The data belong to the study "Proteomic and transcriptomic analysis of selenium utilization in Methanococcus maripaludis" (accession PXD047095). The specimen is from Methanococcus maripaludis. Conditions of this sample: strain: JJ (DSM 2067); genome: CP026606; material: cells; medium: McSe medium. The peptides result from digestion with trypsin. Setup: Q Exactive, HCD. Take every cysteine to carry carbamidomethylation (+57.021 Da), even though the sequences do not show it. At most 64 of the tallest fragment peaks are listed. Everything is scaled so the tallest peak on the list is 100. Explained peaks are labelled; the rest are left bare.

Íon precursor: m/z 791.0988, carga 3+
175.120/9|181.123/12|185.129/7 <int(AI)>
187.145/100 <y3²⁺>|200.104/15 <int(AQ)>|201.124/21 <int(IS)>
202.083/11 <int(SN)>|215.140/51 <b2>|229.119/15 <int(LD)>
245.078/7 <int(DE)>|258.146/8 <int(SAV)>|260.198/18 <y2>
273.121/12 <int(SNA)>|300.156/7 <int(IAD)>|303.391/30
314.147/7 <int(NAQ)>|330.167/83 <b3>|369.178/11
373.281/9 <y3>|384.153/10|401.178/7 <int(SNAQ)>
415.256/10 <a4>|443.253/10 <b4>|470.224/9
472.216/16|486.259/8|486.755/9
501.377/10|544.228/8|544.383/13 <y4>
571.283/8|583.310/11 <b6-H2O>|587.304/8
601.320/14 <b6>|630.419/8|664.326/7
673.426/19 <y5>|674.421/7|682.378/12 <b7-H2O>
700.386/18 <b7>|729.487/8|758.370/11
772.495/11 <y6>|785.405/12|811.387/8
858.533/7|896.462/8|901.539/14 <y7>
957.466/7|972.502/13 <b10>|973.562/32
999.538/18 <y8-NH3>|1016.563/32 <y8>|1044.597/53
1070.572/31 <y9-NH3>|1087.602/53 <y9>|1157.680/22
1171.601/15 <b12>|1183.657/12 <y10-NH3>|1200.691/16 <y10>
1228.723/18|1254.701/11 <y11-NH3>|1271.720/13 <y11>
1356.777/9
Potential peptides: {"TLDISAVSNAQAIADEVEK(+43.01)ILK": 0.90}
Elemental formula: C102H175N27O37
Error: +4.4 ppm
Intensity explained: 66%
Cleavages seen: 16 of 21
Measured neutral mass: 2370.275 Da